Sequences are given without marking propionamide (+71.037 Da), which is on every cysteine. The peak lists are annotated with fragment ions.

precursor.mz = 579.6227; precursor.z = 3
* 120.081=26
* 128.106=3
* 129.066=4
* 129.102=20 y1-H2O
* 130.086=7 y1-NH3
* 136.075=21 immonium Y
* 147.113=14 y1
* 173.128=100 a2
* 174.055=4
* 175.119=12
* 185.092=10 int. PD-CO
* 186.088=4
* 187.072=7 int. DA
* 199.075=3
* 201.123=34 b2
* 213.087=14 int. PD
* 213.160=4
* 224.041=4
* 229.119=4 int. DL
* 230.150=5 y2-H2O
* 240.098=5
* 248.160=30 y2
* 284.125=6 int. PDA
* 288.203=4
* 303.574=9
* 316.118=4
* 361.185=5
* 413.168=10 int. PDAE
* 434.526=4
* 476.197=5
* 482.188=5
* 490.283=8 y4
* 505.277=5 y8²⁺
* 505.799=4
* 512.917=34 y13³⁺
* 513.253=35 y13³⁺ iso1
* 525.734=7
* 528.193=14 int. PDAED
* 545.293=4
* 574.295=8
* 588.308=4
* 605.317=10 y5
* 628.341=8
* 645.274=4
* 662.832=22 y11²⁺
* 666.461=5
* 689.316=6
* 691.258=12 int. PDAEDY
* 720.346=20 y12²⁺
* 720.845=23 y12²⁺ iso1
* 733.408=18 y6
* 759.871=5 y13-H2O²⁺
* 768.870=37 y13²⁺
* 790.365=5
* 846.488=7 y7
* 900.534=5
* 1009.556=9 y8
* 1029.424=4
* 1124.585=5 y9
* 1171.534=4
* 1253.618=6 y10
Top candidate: SLPDAEDYIKDLETK
Match probability: 99%
Alternatives: none
Formula: C76H121N17O29 | Mass error: -3.1 ppm | Explained intensity: 76% | Bond coverage: 12 of 14 | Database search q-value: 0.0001 | Protein's organism: Bos taurus | Measured neutral mass: 1735.846 Da | Stretches of unproven order: S1-L2, L12-E13

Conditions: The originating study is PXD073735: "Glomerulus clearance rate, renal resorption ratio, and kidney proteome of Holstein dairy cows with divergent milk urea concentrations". The sample was sourced from Bos taurus. The sample: strain: German Holstein; material: kidney cortex and medulla; medium: total mixed ration, 15% crude protein. Digest: trypsin. Instrument | Q Exactive HF.